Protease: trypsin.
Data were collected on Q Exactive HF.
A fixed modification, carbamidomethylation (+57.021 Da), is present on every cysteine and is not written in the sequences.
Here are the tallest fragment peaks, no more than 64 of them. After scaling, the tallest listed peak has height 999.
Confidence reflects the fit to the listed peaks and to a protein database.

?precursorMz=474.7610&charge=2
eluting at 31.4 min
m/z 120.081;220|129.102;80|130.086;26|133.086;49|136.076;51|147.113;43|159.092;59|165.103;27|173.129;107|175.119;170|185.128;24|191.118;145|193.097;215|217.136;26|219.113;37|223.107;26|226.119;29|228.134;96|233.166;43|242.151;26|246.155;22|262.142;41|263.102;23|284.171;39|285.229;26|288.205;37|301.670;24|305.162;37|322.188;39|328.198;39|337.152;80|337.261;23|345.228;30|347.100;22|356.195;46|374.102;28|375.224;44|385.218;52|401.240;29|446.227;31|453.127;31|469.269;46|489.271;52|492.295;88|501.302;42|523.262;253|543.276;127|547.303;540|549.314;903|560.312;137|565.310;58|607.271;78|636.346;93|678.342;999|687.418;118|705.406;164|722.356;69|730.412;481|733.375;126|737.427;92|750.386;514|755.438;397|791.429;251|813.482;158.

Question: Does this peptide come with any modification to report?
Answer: No modification to report.

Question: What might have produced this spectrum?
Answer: AFGLANIDK, probability 99%

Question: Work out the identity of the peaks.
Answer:
y7 730.412
imm. F 120.081
a2 191.118
y5 560.312
y5-NH3 543.276
y1-H2O 129.102
y4 489.271
y3 375.224
y1 147.113
y2 262.142
y6-H2O++ 328.198
b2 219.113
y1-NH3 130.086

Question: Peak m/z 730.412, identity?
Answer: Identity of m/z 730.412: y7 - the last 7 residues (GLANIDK), charge 1+.

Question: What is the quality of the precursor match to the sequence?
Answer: A theoretical m/z of 474.7611 puts the error at -0.2 ppm.